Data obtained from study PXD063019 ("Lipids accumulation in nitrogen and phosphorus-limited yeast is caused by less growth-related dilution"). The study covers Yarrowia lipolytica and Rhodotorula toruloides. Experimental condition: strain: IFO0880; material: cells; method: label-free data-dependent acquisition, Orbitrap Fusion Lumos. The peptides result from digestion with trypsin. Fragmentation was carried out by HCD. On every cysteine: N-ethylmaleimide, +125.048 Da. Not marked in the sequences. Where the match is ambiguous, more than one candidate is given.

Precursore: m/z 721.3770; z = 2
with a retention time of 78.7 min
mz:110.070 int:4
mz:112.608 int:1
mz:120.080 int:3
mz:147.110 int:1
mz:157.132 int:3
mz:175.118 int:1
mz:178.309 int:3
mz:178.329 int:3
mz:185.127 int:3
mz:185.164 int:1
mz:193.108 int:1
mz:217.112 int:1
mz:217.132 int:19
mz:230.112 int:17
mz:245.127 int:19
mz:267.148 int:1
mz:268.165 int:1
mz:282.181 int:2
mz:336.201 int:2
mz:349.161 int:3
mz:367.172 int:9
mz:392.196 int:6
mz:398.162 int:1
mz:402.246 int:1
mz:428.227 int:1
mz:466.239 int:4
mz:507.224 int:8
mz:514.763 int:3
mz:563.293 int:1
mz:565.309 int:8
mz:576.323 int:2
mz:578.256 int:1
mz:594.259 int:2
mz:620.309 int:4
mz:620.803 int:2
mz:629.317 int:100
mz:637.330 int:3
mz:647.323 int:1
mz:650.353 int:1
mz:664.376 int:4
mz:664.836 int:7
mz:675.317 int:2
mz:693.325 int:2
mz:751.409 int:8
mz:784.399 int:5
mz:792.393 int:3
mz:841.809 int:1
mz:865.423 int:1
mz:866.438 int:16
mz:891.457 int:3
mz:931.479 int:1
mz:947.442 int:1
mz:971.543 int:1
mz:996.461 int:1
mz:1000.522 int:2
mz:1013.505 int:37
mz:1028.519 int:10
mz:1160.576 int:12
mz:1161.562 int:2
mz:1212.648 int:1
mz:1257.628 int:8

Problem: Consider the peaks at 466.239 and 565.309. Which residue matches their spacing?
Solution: Gap 99.070: valine (V), residue mass 99.068.

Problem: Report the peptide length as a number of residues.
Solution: Its length is 13 residues.

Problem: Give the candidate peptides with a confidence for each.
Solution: LAPFFDSVVVHPN
Match confidence: 99%

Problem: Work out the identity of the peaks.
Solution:
y2: 230.112
y3: 367.172
y4: 466.239
y5: 565.309
y6: 664.376
y7: 751.409
y8: 866.438
y9: 1013.505
y10: 1160.576
y11: 1257.628
y11^2: 629.317
y12^2: 664.836
b2: 185.127
b3: 282.181
b5: 576.323
b11: 1212.648
y3-18: 349.161
y11-18^2: 620.309
y11-17^2: 620.803
a2: 157.132
PF-28 internal: 217.132
PF internal: 245.127
VVH internal: 336.201
PFF internal: 392.196
PFFD internal: 507.224
PFFDS internal: 594.259
PFFDSV internal: 693.325
Imm-H: 110.070
Imm-F: 120.080

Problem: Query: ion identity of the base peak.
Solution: Ion y11^2 is the peak at m/z 629.317: the last 11 residues (PFFDSVVVHPN), charge 2+.

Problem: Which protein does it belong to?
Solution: Uncharacterized protein (FGENESH: predicted gene_4.187, A0A0K3CDC8, Rhodotorula toruloides), residues 214 to 226 (not unique: other genes encoding it, 2).

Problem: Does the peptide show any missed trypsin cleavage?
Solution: There are none.

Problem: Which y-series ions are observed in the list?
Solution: y2, y3, y4, y5, y6, y7, y8, y9, y10, y11 and y12.